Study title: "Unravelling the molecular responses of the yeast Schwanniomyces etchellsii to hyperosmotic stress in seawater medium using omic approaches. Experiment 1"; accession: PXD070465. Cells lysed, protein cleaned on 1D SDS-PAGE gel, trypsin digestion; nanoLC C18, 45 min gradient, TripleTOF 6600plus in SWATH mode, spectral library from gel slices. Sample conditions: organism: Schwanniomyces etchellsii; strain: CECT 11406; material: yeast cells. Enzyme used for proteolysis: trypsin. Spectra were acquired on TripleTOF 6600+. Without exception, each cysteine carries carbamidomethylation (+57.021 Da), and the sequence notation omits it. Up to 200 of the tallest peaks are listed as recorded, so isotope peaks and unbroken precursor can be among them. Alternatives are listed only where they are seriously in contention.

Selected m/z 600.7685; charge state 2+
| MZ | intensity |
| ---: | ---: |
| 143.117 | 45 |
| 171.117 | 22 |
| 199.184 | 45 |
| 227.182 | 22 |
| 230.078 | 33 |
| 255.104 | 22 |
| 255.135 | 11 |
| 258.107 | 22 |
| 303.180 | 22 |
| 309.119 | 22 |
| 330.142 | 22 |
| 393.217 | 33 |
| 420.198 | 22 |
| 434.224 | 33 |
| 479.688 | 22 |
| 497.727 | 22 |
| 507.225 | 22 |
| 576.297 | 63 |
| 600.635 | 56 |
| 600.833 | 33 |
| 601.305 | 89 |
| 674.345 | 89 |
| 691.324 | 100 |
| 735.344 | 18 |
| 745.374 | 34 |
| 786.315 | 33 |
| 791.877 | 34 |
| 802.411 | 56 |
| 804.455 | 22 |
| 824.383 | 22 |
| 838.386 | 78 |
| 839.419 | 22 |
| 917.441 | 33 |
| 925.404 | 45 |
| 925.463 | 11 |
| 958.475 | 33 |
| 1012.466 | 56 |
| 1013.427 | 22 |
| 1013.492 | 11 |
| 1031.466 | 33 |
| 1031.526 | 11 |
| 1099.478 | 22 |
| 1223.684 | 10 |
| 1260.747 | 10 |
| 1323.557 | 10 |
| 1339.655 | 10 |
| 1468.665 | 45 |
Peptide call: TSSSFDAAMQR
Conf.: confident, 99%
Modified residues: none; Theoretical neutral mass: 1199.5241 Da; Matched intensity: 30%; Precursor neutral mass: 1199.522 Da
Annotated peaks:
ion	m/z
b3-H2O	258.11
y2	303.18
y3	434.22
y9-H2O²⁺	497.73
y5	576.30
y6	691.32
y7	838.39
y8	925.40
y9	1012.47
y10	1099.48